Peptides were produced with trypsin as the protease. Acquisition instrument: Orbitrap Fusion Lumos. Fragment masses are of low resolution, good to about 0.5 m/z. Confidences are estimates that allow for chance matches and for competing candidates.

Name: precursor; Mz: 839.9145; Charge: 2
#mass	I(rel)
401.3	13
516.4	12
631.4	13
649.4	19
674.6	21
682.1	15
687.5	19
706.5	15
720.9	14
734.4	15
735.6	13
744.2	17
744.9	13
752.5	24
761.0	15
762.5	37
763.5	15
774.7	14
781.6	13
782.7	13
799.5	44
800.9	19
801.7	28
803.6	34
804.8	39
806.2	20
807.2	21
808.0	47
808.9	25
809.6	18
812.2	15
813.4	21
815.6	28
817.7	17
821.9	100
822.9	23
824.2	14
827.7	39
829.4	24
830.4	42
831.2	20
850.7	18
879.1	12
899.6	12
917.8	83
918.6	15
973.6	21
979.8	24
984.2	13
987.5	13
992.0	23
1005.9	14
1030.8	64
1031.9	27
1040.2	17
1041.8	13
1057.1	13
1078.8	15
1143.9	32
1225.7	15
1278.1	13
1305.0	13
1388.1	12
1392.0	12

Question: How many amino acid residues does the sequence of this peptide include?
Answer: A total of 15 residues.

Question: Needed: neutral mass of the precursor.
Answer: 1677.814 Da [(m/z − 1.00728) × 2].

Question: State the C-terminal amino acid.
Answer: It is lysine (K).

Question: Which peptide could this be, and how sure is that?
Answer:
1. GM[Oxidation]SDELINETVVDLK [firm]

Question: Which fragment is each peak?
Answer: 674.6 (y6) | 803.6 (y7) | 917.8 (y8) | 1030.8 (y9) | 1143.9 (y10) | 649.4 (b6) | 762.5 (b7) | 631.4 (b6-H2O) | 987.5 (b9-H2O) | 830.4 (precursor-H2O++) | 763.5 (b7 isotope) | 918.6 (y8 isotope) | 1031.9 (y9 isotope)

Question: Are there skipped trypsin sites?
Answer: None present.